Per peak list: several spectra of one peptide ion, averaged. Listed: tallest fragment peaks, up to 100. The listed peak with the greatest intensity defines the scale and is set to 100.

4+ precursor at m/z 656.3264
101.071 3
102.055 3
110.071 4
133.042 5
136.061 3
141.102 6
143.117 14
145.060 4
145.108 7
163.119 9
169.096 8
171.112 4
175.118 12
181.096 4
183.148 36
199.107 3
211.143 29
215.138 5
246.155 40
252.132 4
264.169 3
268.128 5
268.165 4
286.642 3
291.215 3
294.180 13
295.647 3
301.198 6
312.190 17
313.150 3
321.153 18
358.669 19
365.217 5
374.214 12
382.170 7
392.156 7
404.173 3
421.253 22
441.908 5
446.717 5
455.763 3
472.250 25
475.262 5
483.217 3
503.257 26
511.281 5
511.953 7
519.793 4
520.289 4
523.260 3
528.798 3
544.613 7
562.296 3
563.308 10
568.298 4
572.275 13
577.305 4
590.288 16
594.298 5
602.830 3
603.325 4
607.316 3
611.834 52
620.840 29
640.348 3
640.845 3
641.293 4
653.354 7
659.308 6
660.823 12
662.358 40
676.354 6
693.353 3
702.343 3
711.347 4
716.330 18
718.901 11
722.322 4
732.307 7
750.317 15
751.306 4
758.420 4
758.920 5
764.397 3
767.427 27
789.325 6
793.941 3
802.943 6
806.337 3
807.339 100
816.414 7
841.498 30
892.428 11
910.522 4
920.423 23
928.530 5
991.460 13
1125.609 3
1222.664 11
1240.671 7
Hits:
#1 [iTRAQ4plex]-TQESC[Carbamidomethyl]GIAPLTPSQS[Phospho]PK[iTRAQ4plex]PEAR: 80%
#2 [iTRAQ4plex]-TQESC[Carbamidomethyl]GIAPLTPS[Phospho]QSPK[iTRAQ4plex]PEAR: 15%
Taxon: Mus musculus
Peak annotations, assuming the first:
175.118  y1
472.250  y4
841.498  y6
421.253  y6++
660.823  y10++
711.347  y11++
816.414  y13++
544.613  y13+++
246.155  b1
374.214  b2
503.257  b3
590.288  b4
750.317  b5
807.339  b6
920.423  b7
991.460  b8
910.522  y7-H3PO4
455.763  y7-H3PO4++
519.793  y8-H3PO4++
1125.609  y9-H3PO4
563.308  y9-H3PO4++
1222.664  y10-H3PO4
611.834  y10-H3PO4++
662.358  y11-H3PO4++
702.343  y11-H2O++
718.901  y12-H3PO4++
767.427  y13-H3PO4++
802.943  y14-H3PO4++
572.275  b4-H2O
732.307  b5-H2O
789.325  b6-H2O
475.262  a3
562.296  a4
722.322  a5
892.428  a7
141.102  int AP-CO
143.117  int GI-CO
169.096  int AP
171.112  int GI
181.096  int TP-H2O
183.148  int PL-CO
199.107  int TP
211.143  int PL
215.138  int LT
294.180  int PLT-H2O
312.190  int PLT
313.150  int PSQ
101.071  Imm-Q
102.055  Imm-E
133.042  Imm-C(cam)
145.108  whole tag
520.289  y8-H3PO4++ 13C

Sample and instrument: Sample species: Mus musculus. Fragmentation used: HCD.